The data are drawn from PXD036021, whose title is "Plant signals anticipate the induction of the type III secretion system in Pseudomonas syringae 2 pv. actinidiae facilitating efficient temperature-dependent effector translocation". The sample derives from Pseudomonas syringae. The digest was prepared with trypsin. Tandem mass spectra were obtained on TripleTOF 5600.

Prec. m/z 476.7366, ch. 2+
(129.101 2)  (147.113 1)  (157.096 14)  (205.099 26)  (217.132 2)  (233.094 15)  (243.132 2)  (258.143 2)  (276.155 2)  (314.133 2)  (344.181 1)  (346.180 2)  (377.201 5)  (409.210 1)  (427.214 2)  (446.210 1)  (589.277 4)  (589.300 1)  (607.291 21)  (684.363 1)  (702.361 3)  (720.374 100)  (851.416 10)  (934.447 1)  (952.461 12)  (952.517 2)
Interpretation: TMLETTEK (confidence 99%)
Chemical formula: C39H69N9O16S
Calculated monoisotopic mass: 951.4583 Da
Bonds covered: 6 of 7
Precursor neutral mass: 951.459 Da
Residues the ladder does not order: E4-T5
Peak assignments: 129.101 y1-18; 147.113 y1; 205.099 a2; 233.094 b2; 243.132 internal LE; 258.143 y2-18; 276.155 y2; 344.181 internal LET; 346.180 b3; 377.201 y3; 589.277 y5-18; 607.291 y5; 702.361 y6-18; 720.374 y6; 851.416 y7; 952.461 prec